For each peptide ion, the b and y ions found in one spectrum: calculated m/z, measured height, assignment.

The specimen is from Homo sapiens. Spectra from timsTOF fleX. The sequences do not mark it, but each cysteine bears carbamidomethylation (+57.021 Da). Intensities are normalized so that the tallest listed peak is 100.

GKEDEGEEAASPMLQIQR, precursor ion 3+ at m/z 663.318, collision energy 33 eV
473.193 -- 15 [b(9)++];
508.712 -- 83 [b(10)++];
666.275 -- 100 [b(13)++];
788.445 -- 78 [y(6)];
874.342 -- 53 [b(8)];
885.497 -- 92 [y(7)];
945.380 -- 94 [b(9)];
972.530 -- 78 [y(8)];
1016.417 -- 59 [b(10)];
1043.567 -- 37 [y(9)];
1103.449 -- 32 [b(11)]

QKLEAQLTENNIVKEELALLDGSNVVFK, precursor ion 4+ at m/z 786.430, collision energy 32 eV
865.441 -- 13 [y(8)];
880.993 -- 51 [y(16)++];
912.515 -- 6 [b(8)];
934.492 -- 48 [b(16)++];
937.535 -- 28 [y(17)++];
978.525 -- 85 [y(9)];
991.034 -- 53 [b(17)++];
1026.552 -- 100 [b(18)++];
1041.557 -- 6 [b(9)];
1051.578 -- 26 [y(19)++];
1083.094 -- 36 [b(19)++];
1091.609 -- 14 [y(10)];
1139.636 -- 54 [b(20)++]

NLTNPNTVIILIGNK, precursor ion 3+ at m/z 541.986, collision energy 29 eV
755.368 -- 37 [b(7)];
770.513 -- 17 [y(7)];
854.437 -- 41 [b(8)];
869.582 -- 100 [y(8)];
967.521 -- 19 [b(9)];
970.630 -- 75 [y(9)]

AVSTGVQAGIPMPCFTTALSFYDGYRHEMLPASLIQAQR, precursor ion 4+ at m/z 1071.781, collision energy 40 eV
884.484 -- 44 [b(10)];
935.491 -- 100 [y(16)++];
983.563 -- 22 [y(9)];
993.005 -- 49 [y(17)++]

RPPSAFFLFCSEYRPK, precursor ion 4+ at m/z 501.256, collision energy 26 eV
779.405 -- 64 [y(6)];
916.504 -- 61 [b(8)];
923.453 -- 100 [y(15)++];
939.435 -- 64 [y(7)];
1086.504 -- 69 [y(8)]

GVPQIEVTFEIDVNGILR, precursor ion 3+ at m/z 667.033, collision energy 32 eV
899.531 -- 94 [y(8)];
922.002 -- 100 [y(16)++];
1028.573 -- 84 [y(9)];
1100.562 -- 86 [b(10)]

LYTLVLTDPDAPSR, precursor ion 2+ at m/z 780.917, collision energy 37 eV
545.268 -- 3 [y(5)];
703.439 -- 4 [b(6)];
757.348 -- 3 [y(7)];
804.487 -- 3 [b(7)];
858.395 -- 6 [y(8)];
919.513 -- 11 [b(8)];
971.479 -- 100 [y(9)];
1016.566 -- 14 [b(9)];
1070.548 -- 34 [y(10)];
1131.593 -- 12 [b(10)];
1183.632 -- 18 [y(11)];
1202.630 -- 12 [b(11)];
1284.679 -- 8 [y(12)]

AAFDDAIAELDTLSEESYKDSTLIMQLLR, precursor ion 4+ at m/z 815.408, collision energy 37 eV
904.405 -- 45 [b(9)];
913.472 -- 19 [y(15)++];
956.988 -- 53 [y(16)++];
987.602 -- 45 [y(8)];
1013.530 -- 98 [y(17)++];
1017.489 -- 58 [b(10)];
1064.054 -- 100 [y(18)++];
1074.634 -- 20 [y(9)];
1189.661 -- 16 [y(10)]

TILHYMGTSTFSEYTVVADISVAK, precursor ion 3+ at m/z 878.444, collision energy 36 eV
816.374 -- 100 [b(14)++];
866.898 -- 31 [b(15)++];
901.535 -- 58 [y(9)];
917.455 -- 42 [b(8)];
1002.583 -- 75 [y(10)];
1004.487 -- 27 [b(9)];
1105.535 -- 40 [b(10)]